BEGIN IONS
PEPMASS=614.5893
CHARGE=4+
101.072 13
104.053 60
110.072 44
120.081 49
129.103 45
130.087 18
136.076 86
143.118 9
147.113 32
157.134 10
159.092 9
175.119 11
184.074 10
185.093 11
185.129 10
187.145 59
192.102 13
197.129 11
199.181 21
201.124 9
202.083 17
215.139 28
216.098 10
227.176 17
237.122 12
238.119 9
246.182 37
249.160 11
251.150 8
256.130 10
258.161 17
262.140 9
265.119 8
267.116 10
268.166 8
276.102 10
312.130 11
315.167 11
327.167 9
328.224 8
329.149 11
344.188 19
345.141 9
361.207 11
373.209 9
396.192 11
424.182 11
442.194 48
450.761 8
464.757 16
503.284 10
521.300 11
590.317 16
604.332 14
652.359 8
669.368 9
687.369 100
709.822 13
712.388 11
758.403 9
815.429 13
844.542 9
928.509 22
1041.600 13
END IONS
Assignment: MKHLAAYLLLTLGGNTAPSAADVK 90%
Molecular formula: C110H183N29O32S
Matched intensity: 71%
Cleavages seen: 11 of 23
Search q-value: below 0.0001
Source protein: 60S acidic ribosomal protein P2 (NCU00979, Q7SGE3)
Position in protein: 1-24
Order not shown by the fragments: M1-A6, L10-T16
Interpreted peaks: 104.05 [imm M]; 110.07 [imm H]; 129.10 [y1-H2O]; 130.09 [y1-NH3]; 136.08 [imm Y]; 147.11 [y1]; 157.13 [internal LA-CO]; 185.09 [internal PS]; 185.13 [internal LA]; 187.15 [internal LT-CO]; 197.13 [internal LT-H2O]; 199.18 [internal LL-CO]; 215.14 [internal LT]; 216.10 [internal NT]; 227.18 [internal LL]; 238.12 [internal APS-H2O]; 246.18 [y2]; 251.15 [internal HL]; 256.13 [internal APS]; 327.17 [internal APSA]; 328.22 [internal LLT]; 344.19 [y7 2+]; 345.14 [internal SAAD]; 361.21 [y3]; 442.19 [internal PSAAD]; 464.76 [b8 2+]; 503.28 [y5]; 521.30 [b9 2+]; 590.32 [y6]; 652.36 [b6]; 687.37 [y7]; 758.40 [y8]; 815.43 [b7]; 928.51 [b8]; 1041.60 [b9]

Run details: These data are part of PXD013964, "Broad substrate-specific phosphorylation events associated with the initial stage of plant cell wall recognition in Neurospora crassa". Sample: Neurospora crassa. Sample details: strain: FGSC 2489; genotype: wild type; medium: Vogel's salts, pre-grown on 2% sucrose; treatment: D-galacturonic acid + L-rhamnose; dose: 1 mM each; time: 2 minute. The peptides come from proteins digested with trypsin. Mass spectrometer used: Q Exactive.